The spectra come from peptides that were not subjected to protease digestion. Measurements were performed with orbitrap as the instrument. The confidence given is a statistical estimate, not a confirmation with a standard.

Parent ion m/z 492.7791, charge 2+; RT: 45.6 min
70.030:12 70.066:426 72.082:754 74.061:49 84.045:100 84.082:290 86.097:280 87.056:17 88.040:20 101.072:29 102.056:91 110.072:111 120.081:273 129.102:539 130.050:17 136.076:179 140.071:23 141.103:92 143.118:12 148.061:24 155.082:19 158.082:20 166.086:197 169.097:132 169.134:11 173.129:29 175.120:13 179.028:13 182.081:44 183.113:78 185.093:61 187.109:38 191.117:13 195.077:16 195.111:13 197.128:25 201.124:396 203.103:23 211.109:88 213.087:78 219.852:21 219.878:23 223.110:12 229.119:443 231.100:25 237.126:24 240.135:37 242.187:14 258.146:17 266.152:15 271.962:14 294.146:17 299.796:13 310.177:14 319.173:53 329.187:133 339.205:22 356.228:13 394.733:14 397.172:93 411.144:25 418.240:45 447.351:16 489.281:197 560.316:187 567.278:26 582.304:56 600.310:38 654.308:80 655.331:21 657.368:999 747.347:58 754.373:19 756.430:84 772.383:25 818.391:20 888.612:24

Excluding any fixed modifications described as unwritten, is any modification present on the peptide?
None.

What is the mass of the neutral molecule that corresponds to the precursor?
With 1.00728 as the proton mass, (m/z − 1.00728) × 2 = 983.544 Da.

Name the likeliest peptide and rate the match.
EVVPAAVSGR - 99%

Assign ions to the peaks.
y1 (175.120), y3 (319.173), y4 (418.240), y5 (489.281), y6 (560.316), y7 (657.368), y7^2 (329.187), y8 (756.430), b2 (229.119), b2-H2O (211.109), b3-H2O (310.177), a1 (102.056), a2 (201.124), internal PA-CO (141.103), internal PA (169.097), internal VP-CO (169.134), internal VS (187.109), internal VP (197.128), internal PAA (240.135), internal AVS (258.146), internal VPAA (339.205), imm(P) (70.066), imm(V) (72.082), imm(E-H2O) (84.045)

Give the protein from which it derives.
Metal transporter CNNM3 (CNNM3, Q8NE01), residues 237 to 246.

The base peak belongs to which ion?
What appears at m/z 657.368 is y7, namely the last 7 residues (PAAVSGR), charge 1+.